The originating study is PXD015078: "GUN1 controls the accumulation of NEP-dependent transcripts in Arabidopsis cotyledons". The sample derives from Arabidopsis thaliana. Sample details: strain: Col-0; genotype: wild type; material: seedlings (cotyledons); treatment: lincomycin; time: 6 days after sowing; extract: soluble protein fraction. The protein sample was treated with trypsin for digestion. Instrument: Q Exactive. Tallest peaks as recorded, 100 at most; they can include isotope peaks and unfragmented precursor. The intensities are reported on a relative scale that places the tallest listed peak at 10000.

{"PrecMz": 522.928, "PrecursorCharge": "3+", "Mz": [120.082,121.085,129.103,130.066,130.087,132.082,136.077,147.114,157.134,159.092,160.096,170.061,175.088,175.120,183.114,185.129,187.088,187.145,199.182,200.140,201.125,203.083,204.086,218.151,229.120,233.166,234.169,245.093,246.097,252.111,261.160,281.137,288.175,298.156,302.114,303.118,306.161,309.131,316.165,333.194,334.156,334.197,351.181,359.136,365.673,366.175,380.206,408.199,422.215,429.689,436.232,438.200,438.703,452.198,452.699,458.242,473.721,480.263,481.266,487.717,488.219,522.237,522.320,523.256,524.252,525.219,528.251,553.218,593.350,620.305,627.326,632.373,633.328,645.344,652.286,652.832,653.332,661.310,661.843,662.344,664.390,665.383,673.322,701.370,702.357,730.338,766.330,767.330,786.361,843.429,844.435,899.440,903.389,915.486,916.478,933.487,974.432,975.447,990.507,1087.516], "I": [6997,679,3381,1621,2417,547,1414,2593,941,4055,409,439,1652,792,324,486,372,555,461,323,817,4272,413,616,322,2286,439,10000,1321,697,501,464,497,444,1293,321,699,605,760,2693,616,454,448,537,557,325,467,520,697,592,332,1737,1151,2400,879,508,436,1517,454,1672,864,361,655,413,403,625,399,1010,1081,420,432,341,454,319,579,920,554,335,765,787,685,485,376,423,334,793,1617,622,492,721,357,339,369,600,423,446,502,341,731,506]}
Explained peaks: 147.114 is y1 +K | 333.194 is y2 +W | 480.263 is y3 +F | 593.350 is y4 +I | 664.390 is y5 +A | 915.486 is y7 +NH | 458.242 is y7(2+) | 633.328 is y11(2+) | 661.843 is y12(2+) +G | 245.093 is b2 +FN(-nh3) | 302.114 is b3 +G | 359.136 is b4 +G | 553.218 is b6 +GH | 652.286 is b7 +V | 766.330 is b8 +N | 903.389 is b9 +H | 452.198 is b9(2+) | 974.432 is b10 +A | 487.717 is b10(2+) | 1087.516 is b11 +I | 129.103 is y1-H2O | 130.087 is y1-NH3 | 316.165 is y2-NH3 | 525.219 is a6 | 157.134 is AI-CO internal | 185.129 is AI internal | 233.166 is IF-CO internal | 252.111 is NH internal | 261.160 is IF internal | 306.161 is FW-CO internal | 309.131 is GGGH internal | 334.156 is FW internal | 351.181 is HVN internal | 408.199 is GHVN internal | 422.215 is VNHA internal | 436.232 is NHAI internal | 120.082 is F immonium | 159.092 is W immonium | 121.085 is F immonium iso1 | 160.096 is W immonium iso1 | 234.169 is IF-CO internal iso1 | 246.097 is b2 iso1 | 303.118 is b3 iso1 | 334.197 is y2 iso1 | 452.699 is b9(2+) iso1 | 481.266 is y3 iso1 | 488.219 is b10(2+) iso1 | 662.344 is y12(2+) iso1 | 767.330 is b8 iso1
Candidate peptides: {"FN(-nh3)GGGHVNHAIFWK": "75%", "another sequence or form": "25%"}